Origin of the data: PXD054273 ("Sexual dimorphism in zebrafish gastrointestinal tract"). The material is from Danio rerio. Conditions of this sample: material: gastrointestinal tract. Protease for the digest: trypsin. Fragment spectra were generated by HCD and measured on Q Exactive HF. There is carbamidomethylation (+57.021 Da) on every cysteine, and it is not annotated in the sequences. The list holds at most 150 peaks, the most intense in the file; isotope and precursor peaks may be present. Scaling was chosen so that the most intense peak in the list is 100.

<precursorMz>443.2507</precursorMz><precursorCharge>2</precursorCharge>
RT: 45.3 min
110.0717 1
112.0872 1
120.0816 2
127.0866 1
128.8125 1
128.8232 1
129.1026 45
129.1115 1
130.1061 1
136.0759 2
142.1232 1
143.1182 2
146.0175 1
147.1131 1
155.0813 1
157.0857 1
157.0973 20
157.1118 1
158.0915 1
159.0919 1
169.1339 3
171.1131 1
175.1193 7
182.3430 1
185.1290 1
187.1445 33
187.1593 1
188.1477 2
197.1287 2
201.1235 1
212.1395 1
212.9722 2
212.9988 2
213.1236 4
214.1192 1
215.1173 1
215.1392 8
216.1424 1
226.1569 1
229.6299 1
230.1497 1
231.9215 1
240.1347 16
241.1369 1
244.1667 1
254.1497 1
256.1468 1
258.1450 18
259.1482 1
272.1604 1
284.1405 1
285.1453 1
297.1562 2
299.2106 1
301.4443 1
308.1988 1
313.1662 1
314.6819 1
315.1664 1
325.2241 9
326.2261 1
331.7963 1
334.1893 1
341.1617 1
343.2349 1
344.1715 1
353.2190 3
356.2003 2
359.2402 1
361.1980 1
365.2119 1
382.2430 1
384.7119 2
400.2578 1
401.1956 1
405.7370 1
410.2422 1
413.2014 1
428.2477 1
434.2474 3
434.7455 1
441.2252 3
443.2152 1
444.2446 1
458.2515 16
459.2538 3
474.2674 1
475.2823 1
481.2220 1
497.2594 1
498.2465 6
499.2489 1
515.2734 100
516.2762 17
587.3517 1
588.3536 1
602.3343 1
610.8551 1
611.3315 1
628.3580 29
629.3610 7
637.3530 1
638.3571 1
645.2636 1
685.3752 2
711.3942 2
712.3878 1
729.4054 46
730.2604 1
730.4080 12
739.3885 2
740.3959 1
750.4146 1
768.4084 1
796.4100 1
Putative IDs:
  GVTIGPWR | confident, 99%
Molecular formula: C41H64N12O10
Error: +0.0 ppm
Share of listed intensity explained: 87%
Bonds covered: 6 of 7
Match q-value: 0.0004
From protein: Zonadhesin, like isoform X1 (zanl, A0AC58FX22)
Labelled peaks:
515.2734 → y4
729.4054 → y6
129.1026 → a2
187.1445 → int. TI-CO
628.3580 → y5
157.0973 → b2
258.1450 → b3
516.2762 → y4+i
458.2515 → y3
240.1347 → b3-H2O
730.4080 → y6+i
215.1392 → int. TI
629.3610 → y5+i
175.1193 → y1
498.2465 → y4-NH3
434.2474 → precursor-H2O²⁺
353.2190 → b4-H2O
459.2538 → y3+i
441.2252 → y3-NH3
197.1287 → int. TI-H2O
356.2003 → y6-H2O²⁺
188.1477 → int. TI-CO+i
143.1182 → int. IG-CO
434.7455 → precursor-H2O²⁺+i
272.1604 → int. TIG
159.0919 → imm. W
499.2489 → y4-NH3+i
405.7370 → y7-H2O²⁺
254.1497 → int. TIG-H2O
259.1482 → b3+i
241.1369 → b3-H2O+i
127.0866 → int. GP-CO
611.3315 → y5-NH3
130.1061 → a2+i
410.2422 → b5-H2O
314.6819 → y5²⁺
497.2594 → y4-H2O
230.1497 → a3
155.0813 → int. GP
361.1980 → y2
341.1617 → int. GPW
201.1235 → int. VT
344.1715 → y2-NH3
400.2578 → a5
112.0872 → imm. R-NH3
171.1131 → int. IG
284.1405 → int. PW
256.1468 → int. PW-CO
158.0915 → y1-NH3
216.1424 → int. TI+i
428.2477 → b5